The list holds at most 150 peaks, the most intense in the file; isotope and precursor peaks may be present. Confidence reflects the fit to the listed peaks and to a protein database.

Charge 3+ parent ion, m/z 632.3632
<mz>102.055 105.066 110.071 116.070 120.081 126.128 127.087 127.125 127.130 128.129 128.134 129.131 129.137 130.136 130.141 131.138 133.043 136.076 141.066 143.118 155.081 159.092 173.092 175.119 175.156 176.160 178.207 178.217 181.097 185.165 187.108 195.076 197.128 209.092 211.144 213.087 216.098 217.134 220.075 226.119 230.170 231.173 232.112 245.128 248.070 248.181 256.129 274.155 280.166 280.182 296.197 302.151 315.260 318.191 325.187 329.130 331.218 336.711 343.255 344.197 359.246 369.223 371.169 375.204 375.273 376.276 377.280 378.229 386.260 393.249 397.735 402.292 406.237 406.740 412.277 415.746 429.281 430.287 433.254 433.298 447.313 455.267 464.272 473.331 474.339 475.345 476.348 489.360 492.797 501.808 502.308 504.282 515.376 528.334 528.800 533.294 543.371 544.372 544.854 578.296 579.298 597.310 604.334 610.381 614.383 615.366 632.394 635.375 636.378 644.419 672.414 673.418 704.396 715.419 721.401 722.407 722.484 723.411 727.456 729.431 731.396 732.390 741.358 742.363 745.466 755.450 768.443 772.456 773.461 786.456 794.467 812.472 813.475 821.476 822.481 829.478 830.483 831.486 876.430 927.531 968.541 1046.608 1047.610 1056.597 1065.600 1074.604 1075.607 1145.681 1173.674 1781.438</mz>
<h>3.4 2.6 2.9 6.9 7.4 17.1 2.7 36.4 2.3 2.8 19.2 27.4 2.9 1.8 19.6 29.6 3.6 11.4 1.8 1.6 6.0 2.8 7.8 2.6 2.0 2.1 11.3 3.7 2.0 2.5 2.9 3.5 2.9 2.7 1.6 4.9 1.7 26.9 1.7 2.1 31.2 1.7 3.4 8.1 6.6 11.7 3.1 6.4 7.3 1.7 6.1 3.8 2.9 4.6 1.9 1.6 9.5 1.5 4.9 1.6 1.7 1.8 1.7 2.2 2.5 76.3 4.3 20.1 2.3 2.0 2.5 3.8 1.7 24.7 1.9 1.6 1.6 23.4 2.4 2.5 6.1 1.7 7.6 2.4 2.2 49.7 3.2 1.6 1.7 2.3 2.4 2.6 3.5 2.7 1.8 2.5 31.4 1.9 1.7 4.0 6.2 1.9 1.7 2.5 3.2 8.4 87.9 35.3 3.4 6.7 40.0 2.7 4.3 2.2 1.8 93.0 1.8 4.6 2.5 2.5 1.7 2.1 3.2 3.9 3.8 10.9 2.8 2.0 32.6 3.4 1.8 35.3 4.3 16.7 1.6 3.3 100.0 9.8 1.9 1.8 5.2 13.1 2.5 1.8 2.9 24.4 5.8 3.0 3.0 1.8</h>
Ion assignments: y1 +K(tmt) 376.28; y2 +V 475.35; y3 +C(cam) 635.38; y3 2+ 318.19; y4 +S 722.41; y5 +V 821.48; y6 +F 968.54; y7 +P 1065.60; b1 +(tmt)-T 331.22; b2 +V 430.29; b3 +L 543.37; b4 +E 672.41; b5 +T 773.46; b6 +G 830.48; b7 +P 927.53; b8 +F 1074.60; b9 +V 1173.67; y1-NH3 359.25; y4-H2O 704.40; b2-H2O 412.28; b5-H2O 755.45; b6-H2O 812.47; b8-H2O 1056.60; a2 402.29; a3 515.38; a4 644.42; a5 745.47; a8 1046.61; a9 1145.68; internal GP-CO 127.09; internal GP 155.08; internal VS 187.11; internal PF-CO 217.13; internal SC(cam)-CO 220.08; internal PF 245.13; internal SC(cam) 248.07; internal TGP 256.13; internal GPF 302.15; internal PFV 344.20; E immonium 102.06; F immonium 120.08; C(cam) immonium 133.04; intact tag 230.17; reporter ion 126.13; reporter ion 127.13; reporter ion 127.13; reporter ion 128.13; reporter ion 128.13; reporter ion 129.13; reporter ion 129.14; reporter ion 130.14; reporter ion 130.14; reporter ion 131.14; intact tag isotope 231.17; y1 isotope 377.28; y2 isotope 476.35; b3 isotope 544.37; y3 isotope 636.38; b4 isotope 673.42; y4 isotope 723.41; b6-H2O isotope 813.48; y5 isotope 822.48; b6 isotope 831.49; a8 isotope 1047.61; b8 isotope 1075.61
Top hit: (tmt)-TVLETGPFVSC(cam)VK(tmt) (99%)
Formula: C80[13C]8H145N17[15N]2O24S | Calculated mass: 1894.0640 Da | Intensity explained: 71% | Bond coverage: 12 of 12 | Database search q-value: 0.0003 | From protein: Serotransferrin (TF, A0ABI7XZV6) | Organism: Felis catus | Measured neutral mass: 1894.068 Da | Stretches of unproven order: none

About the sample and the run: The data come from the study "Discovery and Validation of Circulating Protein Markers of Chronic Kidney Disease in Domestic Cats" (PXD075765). Biological source: Felis catus. Proteins were proteolysed with trypsin. Acquisition instrument: Orbitrap Fusion Lumos.